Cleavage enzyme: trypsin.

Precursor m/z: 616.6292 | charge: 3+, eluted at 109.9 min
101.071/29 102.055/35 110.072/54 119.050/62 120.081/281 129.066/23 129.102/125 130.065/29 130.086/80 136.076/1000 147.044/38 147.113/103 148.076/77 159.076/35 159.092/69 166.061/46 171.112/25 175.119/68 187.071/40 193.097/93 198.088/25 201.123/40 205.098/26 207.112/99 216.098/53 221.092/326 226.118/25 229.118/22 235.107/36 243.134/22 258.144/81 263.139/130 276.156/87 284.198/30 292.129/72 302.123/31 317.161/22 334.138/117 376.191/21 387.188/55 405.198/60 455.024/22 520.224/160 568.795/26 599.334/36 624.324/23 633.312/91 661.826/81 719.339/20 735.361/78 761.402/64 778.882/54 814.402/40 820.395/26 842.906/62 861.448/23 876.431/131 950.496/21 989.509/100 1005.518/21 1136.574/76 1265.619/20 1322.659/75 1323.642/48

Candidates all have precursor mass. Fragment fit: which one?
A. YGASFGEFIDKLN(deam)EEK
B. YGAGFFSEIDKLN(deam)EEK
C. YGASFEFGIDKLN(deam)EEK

A

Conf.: 99%
Peak assignments: 101.07 internal GA-CO, 102.06 Imm-E, 120.08 Imm-F, 129.07 internal GA, 129.10 y1-H2O, 130.09 y1-NH3, 136.08 Imm-Y, 147.11 y1, 159.08 internal AS, 187.07 internal GE, 193.10 a2, 198.09 internal GAS-H2O, 201.12 internal ID-CO, 205.10 internal FG, 207.11 internal SF-CO, 216.10 internal GAS, 221.09 b2, 229.12 internal ID, 235.11 internal SF, 258.14 y2-H2O, 276.16 y2, 292.13 b3, 317.16 y5^2+, 334.14 internal FGE, 387.19 y3-H2O, 405.20 y3, 520.22 y4, 568.80 y9^2+, 633.31 y5, 661.83 y11^2+, 735.36 y12^2+, 761.40 y6, 778.88 y13^2+, 814.40 y14^2+, 842.91 y15^2+, 876.43 y7, 989.51 y8, 1136.57 y9, 1265.62 y10, 1322.66 y11